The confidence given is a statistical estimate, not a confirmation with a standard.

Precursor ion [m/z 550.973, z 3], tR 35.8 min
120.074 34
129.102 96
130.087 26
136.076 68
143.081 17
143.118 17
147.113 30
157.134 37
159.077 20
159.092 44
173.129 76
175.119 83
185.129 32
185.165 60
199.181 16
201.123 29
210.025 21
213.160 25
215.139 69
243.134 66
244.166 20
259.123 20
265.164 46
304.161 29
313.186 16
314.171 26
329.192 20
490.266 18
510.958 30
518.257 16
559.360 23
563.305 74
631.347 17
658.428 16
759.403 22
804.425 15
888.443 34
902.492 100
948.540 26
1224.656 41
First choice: LEAIFESGIKPHPGR
Posterior probability: 99%
Modified residues: none
Elemental formula: C75H119N21O21
Calculated monoisotopic mass: 1649.8889 Da
Intensity explained: 27%
Bond coverage: 7 of 14
Organism: Candidatus Methylomirabilis
Neutral mass: 1649.897 Da
Marked peaks: 175.119 y(1)+, 215.139 a(2)+, 243.134 b(2)+, 314.171 b(3)+, 329.192 y(3)+, 563.305 y(5)+, 948.540 y(9)+, 1224.656 y(11)+

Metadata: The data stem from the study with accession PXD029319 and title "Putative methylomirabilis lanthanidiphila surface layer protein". Taxonomy: Candidatus Methylomirabilis lanthanidiphila. The enzyme used for digestion was trypsin. Recorded on Q Exactive.